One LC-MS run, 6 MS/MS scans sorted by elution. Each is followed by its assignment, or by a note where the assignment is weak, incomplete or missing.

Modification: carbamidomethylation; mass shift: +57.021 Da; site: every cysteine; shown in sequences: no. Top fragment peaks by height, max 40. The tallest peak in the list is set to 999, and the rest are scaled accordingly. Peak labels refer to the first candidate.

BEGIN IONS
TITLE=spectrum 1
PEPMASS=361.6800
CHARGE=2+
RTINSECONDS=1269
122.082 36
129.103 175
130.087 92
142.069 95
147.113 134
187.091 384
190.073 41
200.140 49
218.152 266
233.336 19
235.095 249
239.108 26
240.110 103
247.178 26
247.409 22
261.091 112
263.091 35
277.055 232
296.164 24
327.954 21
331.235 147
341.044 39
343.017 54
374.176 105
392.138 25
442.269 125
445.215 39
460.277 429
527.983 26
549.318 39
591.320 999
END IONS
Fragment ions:
147.113 y1 +K
218.152 y2 +A
331.235 y3 +I
460.277 y4 +E
591.320 y5 +M
296.164 y5++
263.091 b2 +MM
392.138 b3 +E
129.103 y1-H2O
130.087 y1-NH3
200.140 y2-H2O
442.269 y4-H2O
235.095 a2
261.091 int ME
374.176 int MEI
445.215 int MEIA
Interpretation: MMEIAK
Estimated confidence: probable
Modified residues: none; Chemical formula: C30H55N7O9S2; Cleavages seen: 5 of 5; Protein match: DNA-directed RNA polymerase I subunit RPA49 (POLR1E, Q9GZS1); Position in protein: 368-373

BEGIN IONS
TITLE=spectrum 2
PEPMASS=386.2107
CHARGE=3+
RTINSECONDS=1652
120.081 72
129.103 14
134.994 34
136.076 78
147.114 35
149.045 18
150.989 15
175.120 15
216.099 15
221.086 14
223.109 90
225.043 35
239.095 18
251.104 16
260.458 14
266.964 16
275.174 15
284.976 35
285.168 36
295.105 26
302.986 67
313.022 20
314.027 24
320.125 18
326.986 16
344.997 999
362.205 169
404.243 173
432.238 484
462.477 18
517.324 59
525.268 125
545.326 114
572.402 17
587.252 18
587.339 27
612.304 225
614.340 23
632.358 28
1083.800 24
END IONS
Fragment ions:
147.114 y1 +K
275.174 y2 +Q
362.205 y3 +S
525.268 y4 +Y
612.304 y5 +S
285.168 b3 +RGA
432.238 b4 +F
545.326 b5 +L
632.358 b6 +S
129.103 y1-H2O
614.340 b6-H2O
404.243 a4
517.324 a5
216.099 int SQ
223.109 int SY-CO
251.104 int SY
120.081 imm(F)
136.076 imm(Y)
Interpretation: RGAFLSYSQK
Estimated confidence: confident
Modified residues: none; Chemical formula: C52H81N15O15; Cleavages seen: 7 of 9; Protein match: DNA-directed RNA polymerase I subunit RPA1 (POLR1A, O95602); Position in protein: 1086-1095

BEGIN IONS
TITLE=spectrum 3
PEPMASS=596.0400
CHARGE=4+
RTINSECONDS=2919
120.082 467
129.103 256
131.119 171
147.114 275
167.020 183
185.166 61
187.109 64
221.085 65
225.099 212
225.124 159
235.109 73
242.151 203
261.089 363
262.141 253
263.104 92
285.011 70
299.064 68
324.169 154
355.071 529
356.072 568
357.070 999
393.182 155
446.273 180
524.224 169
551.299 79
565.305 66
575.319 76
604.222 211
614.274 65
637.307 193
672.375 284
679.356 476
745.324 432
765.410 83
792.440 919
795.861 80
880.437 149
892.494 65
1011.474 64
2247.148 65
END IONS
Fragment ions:
147.114 y1 +K
262.141 y2 +D
393.182 y3 +M
524.224 y4 +M
637.307 y5 +L
765.410 y6 +K
880.437 y7 +D
1011.474 y8 +M
614.274 y10++ +SE
745.324 y12++ +FD
242.151 b2 +LQ
679.356 b6
792.440 b7 +I
129.103 y1-H2O
225.124 b2-NH3
225.099 int SH
235.109 int FD-CO
261.089 int EM
263.104 int FD
324.169 int SHV
120.082 imm(F)
Interpretation: LQSHVNIVFDSEMDKLMMDK selected as M+1
Estimated confidence: probable
Modified residues: none; Chemical formula: C102H166N26O33S3; Cleavages seen: 13 of 19; Protein match: DNA-directed RNA polymerase I subunit RPA1 (POLR1A, O95602); Position in protein: 394-413

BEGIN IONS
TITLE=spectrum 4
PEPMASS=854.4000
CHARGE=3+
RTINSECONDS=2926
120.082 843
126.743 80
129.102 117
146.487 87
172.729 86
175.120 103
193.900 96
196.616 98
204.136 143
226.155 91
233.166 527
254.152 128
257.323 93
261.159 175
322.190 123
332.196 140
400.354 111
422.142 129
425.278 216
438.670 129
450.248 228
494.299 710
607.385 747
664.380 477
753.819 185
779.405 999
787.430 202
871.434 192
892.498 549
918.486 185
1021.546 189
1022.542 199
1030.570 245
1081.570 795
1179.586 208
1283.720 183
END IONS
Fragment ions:
175.120 y1 +R
322.190 y2 +F
450.248 y3 +Q
664.380 y5 +TL
779.405 y6 +D
892.498 y7 +I
1021.546 y8 +E
1179.586 y10 +GT
261.159 b2 +LF
233.166 a2
120.082 imm(F)
1022.542 y8 isotope
Interpretation: LFEYRN(+0.98)QGDEEGTEIDTLQFR
Estimated confidence: possible
Other candidates: LFEYRNQ(+0.98)GDEEGTEIDTLQFR [unlikely]
The peaks do not settle the modification site.
Protein match: DNA-directed RNA polymerases I and III subunit RPAC1 (POLR1C, O15160); Position in protein: 121-141

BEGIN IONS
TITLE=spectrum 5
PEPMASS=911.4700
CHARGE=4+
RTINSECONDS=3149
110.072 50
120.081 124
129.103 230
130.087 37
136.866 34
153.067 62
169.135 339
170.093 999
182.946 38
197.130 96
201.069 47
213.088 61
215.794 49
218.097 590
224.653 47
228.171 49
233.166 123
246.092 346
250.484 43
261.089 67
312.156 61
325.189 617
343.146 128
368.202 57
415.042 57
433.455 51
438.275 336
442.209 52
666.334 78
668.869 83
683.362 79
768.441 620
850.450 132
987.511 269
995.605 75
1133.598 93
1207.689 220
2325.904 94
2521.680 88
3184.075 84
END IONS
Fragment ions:
768.441 y7
995.605 y9 +VK
1207.689 y11 +PD
668.869 y12++ +E
987.511 y26+++
246.092 b2 +NM
343.146 b3 +P
442.209 b4 +V
683.362 b6 +QL
129.103 y1-H2O
130.087 y1-NH3
666.334 b6-NH3
218.097 a2
169.135 int PV-CO
197.130 int PV
213.088 int PD
228.171 int VK
312.156 int PDV
325.189 int PVQ
438.275 int PVQL
110.072 imm(H)
120.081 imm(F)
Interpretation: NMPVQLPLAHSGWLFKEENDEPDVKPWLAGPK
Estimated confidence: probable
Modified residues: none; Chemical formula: C168H252N42O47S; Cleavages seen: 8 of 31; Protein match: DNA-directed RNA polymerase III subunit RPC4 (POLR3D, P05423); Position in protein: 175-206

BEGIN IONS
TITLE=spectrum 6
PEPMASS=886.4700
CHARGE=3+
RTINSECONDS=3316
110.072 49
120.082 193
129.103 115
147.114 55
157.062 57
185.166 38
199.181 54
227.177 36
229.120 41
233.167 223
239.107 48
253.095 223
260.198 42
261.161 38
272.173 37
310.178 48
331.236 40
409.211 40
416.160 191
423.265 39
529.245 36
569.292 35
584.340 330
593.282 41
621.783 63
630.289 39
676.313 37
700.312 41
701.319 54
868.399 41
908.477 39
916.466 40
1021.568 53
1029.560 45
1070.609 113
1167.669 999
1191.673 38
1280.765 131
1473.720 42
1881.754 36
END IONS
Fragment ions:
147.114 y1 +K
260.198 y2 +I
331.236 y3 +A
1070.609 y10
1167.669 y11 +P
584.340 y11++
1280.765 y12 +L
129.103 y1-H2O
700.312 b5-H2O
229.120 int VE
233.167 int IF-CO
261.161 int IF
409.211 int PPDV
110.072 imm(H)
120.082 imm(F)
Interpretation: (+42.01)-DHYIFSVESTGVLPPDVLVSEAIK
Estimated confidence: probable
Modified residues: acetylation on the N-terminus; Chemical formula: C122H189N27O39; Cleavages seen: 6 of 23; Protein match: DNA-directed RNA polymerases I and III subunit RPAC1 (POLR1C, O15160); Position in protein: 304-327

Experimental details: The sample comes from Homo sapiens. The enzyme used for digestion was trypsin. Fragmentation type: HCD.